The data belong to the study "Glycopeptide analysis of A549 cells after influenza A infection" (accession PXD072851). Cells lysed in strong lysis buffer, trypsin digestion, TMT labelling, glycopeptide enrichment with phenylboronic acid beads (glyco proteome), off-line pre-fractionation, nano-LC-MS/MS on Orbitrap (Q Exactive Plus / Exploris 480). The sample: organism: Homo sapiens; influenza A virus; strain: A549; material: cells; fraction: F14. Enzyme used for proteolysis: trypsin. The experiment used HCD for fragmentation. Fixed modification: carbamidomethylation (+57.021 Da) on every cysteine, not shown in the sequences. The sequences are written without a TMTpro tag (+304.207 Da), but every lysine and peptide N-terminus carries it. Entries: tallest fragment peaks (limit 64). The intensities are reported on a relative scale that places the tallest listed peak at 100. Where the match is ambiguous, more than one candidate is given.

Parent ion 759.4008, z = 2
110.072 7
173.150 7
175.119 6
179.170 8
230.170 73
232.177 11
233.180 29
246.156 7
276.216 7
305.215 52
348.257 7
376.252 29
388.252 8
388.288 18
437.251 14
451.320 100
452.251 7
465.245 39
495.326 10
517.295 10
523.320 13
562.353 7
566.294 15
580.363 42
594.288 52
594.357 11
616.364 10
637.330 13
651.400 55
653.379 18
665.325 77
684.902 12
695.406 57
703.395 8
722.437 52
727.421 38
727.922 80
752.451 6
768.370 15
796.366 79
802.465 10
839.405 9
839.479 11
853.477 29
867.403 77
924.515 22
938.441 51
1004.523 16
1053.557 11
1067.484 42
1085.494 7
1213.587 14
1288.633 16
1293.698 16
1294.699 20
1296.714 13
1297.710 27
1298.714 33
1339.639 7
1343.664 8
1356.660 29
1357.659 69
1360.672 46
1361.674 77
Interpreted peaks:
y1 +K 451.320
y2 +E 580.363
y3 +A 651.400
y4 +A 722.437
y5 +M 853.477
y6 +A 924.515
y7 +E 1053.557
b1 +C 465.245
b2 +E 594.288
b3 +A 665.325
b4 +M 796.366
b5 +A 867.403
b6 +A 938.441
b7 +E 1067.484
y2-H2O 562.353
a1 437.251
a2 566.294
a3 637.330
a4 768.370
a5 839.405
whole tag 305.215
Best candidate: CEAMAAEK
P(correct): 0.99
Modifications: only the fixed ones
Elemental formula: C51[13C]14H110N12[15N]4O20S2
Calculated mass: 1516.7875 Da
Error: -0.3 ppm
Backbone bonds with an ion: 7 of 7
Taxon: Homo sapiens
Residues whose order the peaks leave open: none